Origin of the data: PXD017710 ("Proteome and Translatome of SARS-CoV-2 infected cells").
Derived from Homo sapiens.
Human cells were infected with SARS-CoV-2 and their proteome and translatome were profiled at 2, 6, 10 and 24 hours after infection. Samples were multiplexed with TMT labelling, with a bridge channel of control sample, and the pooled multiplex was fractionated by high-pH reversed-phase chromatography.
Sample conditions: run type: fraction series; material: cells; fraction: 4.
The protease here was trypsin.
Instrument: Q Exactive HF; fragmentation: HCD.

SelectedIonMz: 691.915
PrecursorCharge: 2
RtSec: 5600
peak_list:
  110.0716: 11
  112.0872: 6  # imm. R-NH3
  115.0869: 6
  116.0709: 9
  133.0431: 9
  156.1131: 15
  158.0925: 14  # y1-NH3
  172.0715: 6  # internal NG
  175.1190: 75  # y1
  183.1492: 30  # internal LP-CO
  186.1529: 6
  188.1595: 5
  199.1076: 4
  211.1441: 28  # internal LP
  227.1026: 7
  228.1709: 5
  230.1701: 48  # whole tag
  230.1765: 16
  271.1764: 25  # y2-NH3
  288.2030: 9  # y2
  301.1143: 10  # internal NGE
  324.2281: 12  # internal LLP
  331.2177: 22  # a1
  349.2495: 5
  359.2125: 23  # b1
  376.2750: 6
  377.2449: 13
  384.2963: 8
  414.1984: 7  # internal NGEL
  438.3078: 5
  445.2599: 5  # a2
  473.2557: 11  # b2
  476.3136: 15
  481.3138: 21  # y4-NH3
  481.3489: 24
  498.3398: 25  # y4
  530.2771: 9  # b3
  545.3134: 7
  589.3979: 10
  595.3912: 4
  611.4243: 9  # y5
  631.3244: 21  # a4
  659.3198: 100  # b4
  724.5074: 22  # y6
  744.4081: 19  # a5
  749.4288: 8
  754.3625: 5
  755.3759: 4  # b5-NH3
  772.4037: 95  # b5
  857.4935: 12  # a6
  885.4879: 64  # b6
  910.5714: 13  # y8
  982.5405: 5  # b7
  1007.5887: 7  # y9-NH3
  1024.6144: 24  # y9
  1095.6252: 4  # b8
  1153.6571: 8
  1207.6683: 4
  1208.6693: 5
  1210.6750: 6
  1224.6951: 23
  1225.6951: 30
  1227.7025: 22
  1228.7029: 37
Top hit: [TMT6plex]-ENGELLPILR
How sure: 99%
PTMs: a TMT 6/10/11-plex tag on the N-terminus
Chemical formula: C59[13C]4H108N15[15N]O18
Calculated monoisotopic mass: 1381.8132 Da
Explained intensity: 70%
Source protein: Glutaredoxin-3 (GLRX3, O76003)
Residues: 323-332
Species: Homo sapiens
Measured neutral mass: 1381.815 Da
Order not shown by the fragments: none